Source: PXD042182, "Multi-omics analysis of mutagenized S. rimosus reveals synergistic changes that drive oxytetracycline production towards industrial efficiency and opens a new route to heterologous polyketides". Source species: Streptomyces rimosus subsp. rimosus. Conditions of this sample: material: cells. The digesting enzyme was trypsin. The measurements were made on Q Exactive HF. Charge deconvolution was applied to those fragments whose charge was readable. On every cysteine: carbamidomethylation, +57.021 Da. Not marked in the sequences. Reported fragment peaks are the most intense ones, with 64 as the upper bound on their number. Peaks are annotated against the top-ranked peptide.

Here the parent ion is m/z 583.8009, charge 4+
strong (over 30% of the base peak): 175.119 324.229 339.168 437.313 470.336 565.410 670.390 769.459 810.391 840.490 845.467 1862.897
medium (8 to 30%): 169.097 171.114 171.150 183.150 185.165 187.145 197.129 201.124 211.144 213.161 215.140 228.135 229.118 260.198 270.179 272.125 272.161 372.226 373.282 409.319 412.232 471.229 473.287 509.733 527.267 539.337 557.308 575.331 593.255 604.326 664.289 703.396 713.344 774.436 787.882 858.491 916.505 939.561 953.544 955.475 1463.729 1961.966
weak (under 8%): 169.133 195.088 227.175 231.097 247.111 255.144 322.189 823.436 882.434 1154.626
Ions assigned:
y1	175.119
int. VGD	272.125
b3	272.161
y4	473.287
y5	604.326
y6	703.396
y7	774.436
y15-NH3++	787.882
y8	845.467
y9	916.505
y11	1154.626
y14	1463.729
y18	1862.897
y19	1961.966
Best hit: TGLVVGDVQGHDTHAAAVMGQLR
P(correct): 98%
Modifications: none
Molecular formula: C98H162N32O32S
Matched intensity: 22%
Bond coverage: 12 of 22
Source protein: Phosphoserine phosphatase RsbP (rsbP1, A0ABY3YU87)
Position in protein: 395-417
Protein's organism: Streptomyces rimosus
Observed mass: 2331.174 Da